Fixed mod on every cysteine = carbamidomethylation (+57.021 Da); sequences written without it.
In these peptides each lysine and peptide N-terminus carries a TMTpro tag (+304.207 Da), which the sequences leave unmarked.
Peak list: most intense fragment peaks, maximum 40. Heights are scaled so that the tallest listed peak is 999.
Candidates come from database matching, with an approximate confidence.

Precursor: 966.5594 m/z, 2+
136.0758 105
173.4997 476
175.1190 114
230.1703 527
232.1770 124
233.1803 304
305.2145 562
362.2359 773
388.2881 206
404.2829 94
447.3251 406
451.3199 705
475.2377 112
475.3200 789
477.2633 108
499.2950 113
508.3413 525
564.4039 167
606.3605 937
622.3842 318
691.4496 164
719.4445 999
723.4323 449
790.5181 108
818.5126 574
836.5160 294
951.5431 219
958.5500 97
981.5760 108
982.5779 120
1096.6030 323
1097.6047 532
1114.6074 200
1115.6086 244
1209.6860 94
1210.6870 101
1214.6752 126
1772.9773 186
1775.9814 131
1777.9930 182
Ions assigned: Imm-Y (136.0758); whole tag (305.2145); b1 (362.2359); a2 (447.3251); y1 (451.3199); b2 (475.3200); y2 (508.3413); b3 (606.3605); y3 (622.3842); a4 (691.4496); b4 (719.4445); y4 (723.4323); a5 (790.5181); b5 (818.5126); y5 (836.5160); y6 (951.5431); b6 (981.5760); b6 iso1 (982.5779); b7 (1096.6030); y7 (1114.6074); y7 iso1 (1115.6086); b8 (1209.6860); b8 iso1 (1210.6870)
Proposed peptide: GIMLVYDITNGK
Confidence: firm
Not ruled out: none
PTMs: only the fixed ones
Formula: C75[13C]14H148N16[15N]4O24S
Calculated monoisotopic mass: 1931.1047 Da
Mass error: -0.2 ppm
Order taken from the database: none

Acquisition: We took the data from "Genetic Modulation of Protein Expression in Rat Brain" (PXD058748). The sample material stems from Rattus norvegicus. Experimental condition: material: whole brain. Protein cleavage by trypsin. MS2 spectra: HCD, acquired on Orbitrap Fusion.